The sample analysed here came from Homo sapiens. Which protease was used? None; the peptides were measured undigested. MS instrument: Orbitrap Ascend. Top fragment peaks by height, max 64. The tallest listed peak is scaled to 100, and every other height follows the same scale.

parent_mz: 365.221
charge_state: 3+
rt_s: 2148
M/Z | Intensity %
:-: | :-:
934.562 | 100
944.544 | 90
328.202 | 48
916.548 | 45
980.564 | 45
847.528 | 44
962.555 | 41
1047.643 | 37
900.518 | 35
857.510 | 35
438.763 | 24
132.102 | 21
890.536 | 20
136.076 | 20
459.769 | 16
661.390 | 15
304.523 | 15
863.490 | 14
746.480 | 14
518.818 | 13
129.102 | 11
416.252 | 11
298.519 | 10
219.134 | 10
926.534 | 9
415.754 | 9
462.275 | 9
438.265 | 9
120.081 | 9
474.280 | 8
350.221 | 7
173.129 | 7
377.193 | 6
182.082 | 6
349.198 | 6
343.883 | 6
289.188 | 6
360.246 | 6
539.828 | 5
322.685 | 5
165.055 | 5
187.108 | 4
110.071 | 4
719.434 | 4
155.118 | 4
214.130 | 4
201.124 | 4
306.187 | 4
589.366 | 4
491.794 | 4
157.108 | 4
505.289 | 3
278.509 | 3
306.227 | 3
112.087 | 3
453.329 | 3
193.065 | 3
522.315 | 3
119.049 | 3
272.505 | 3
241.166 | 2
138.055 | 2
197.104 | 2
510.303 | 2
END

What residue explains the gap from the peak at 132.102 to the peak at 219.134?
The difference is 87.032, which corresponds to serine (S), residue mass 87.032.

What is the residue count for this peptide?
9 amino acid residues.

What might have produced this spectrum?
RGYKRLTSL [0.99]

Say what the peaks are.
132.102 y1 | 219.134 y2 | 589.366 y5 | 214.130 b2 | 377.193 b3 | 505.289 b4 | 661.390 b5 | 438.265 b7++ | 962.555 b8 | 201.124 y2-H2O | 197.104 b2-NH3 | 322.685 b5-NH3++ | 857.510 b7-H2O | 944.544 b8-H2O | 349.198 a3 | 934.562 a8 | 112.087 immonium R-NH3 | 136.076 immonium Y

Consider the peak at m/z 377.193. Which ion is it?
The peak at m/z 377.193 comes from b3, that is, the first 3 residues (RGY), charge 1+.